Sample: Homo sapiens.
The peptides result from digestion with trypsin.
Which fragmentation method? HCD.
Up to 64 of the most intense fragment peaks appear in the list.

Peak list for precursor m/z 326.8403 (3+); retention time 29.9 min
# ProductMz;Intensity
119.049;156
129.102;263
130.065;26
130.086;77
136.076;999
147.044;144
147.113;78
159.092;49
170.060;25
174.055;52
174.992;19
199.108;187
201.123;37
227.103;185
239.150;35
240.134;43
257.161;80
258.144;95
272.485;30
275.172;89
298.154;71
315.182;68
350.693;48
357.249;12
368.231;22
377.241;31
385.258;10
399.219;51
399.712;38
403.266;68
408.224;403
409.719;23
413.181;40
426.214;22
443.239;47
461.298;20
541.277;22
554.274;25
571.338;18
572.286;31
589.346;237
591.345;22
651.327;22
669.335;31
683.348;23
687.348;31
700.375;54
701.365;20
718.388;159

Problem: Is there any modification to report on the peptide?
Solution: No modification to report.

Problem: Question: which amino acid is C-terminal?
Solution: K, that is, lysine.

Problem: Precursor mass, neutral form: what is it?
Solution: Neutral mass = 3 × (m/z − 1.00728) = 977.499 Da.

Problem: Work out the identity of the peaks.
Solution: imm(Y) = 136.076 | y6²⁺ = 408.224 | y1-H2O = 129.102 | y4 = 589.346 | PE-CO internal = 199.108 | PE internal = 227.103 | y5 = 718.388 | y2-NH3 = 258.144 | y2 = 275.172 | y2-H2O = 257.161 | y1 = 147.113 | y1-NH3 = 130.086 | y3 = 403.266 | WK internal = 315.182 | y5-H2O = 700.375 | y6-H2O²⁺ = 399.219 | imm(W) = 159.092 | y5-H2O²⁺ = 350.693 | WKQ internal = 443.239 | y5³⁺ = 240.134 | PEW internal = 413.181 | y6-NH3²⁺ = 399.712 | EWKQ internal = 572.286 | PEWKQ internal = 669.335 | y6³⁺ = 272.485 | PEWK internal = 541.277 | y5-NH3 = 701.365 | y4-H2O = 571.338 | y3-H2O = 385.258

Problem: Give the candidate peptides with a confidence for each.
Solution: YPEWKQK
Confidence in the match: high